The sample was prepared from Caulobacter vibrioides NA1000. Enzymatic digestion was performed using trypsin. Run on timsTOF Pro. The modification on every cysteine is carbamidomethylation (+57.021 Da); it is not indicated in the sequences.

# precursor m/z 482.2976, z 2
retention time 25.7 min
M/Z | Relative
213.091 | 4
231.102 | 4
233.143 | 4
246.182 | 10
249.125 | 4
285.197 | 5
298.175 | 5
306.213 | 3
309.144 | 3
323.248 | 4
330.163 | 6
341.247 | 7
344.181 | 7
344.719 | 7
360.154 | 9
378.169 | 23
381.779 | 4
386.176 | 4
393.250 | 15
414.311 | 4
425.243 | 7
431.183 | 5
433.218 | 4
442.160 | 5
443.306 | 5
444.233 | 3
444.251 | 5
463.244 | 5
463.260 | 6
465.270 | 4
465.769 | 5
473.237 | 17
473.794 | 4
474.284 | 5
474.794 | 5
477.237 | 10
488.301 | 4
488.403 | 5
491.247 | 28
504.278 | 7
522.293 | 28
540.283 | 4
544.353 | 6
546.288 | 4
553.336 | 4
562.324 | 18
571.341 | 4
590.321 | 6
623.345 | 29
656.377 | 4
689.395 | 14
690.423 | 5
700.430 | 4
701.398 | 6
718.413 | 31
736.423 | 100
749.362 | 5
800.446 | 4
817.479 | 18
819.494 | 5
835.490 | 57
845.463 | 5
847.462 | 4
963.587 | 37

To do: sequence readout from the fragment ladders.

Precursor neutral mass is 962.581 Da (m/z 482.2976, charge state 2+).

y series, reading in from the C-terminus, initial value water plus a proton (19.018):
y2 246.182: +227.164 = a gap (could be K + V, in either order)
y3 393.250: +147.068 = F
y4 522.293: +129.043 = E
y5 623.345: +101.052 = T
y6 736.423: +113.078 = L/I
y7 835.490: +99.067 = V
Taking the last y ion from MH+ leaves 128.10 = K

b ladder (N-terminus first), start = proton (1.007):
b(n) 571.341: +570.334 = an unassigned stretch
b(n) 718.413: +147.072 = F
b(n) 817.479: +99.066 = V
Delta mass, final b ion to full peptide (MH+ minus water): 128.10 = K

KVLTEFVK, calculated mass 962.580 Da, is the peptide that was matched. The masses do not tell L from I, so that choice is not read from the ladders.

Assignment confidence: 99%
Ions assigned: 246.18 y2 | 323.25 b3-H2O | 344.18 internal LTE | 360.15 internal TEF-H2O | 378.17 internal TEF | 393.25 y3 | 477.24 internal TEFV | 491.25 internal LTEF | 504.28 y4-H2O | 522.29 y4 | 553.34 b5-H2O | 571.34 b5 | 623.35 y5 | 690.42 a6 | 718.41 b6 | 736.42 y6 | 800.45 b7-NH3 | 817.48 b7 | 835.49 y7 | 963.59 prec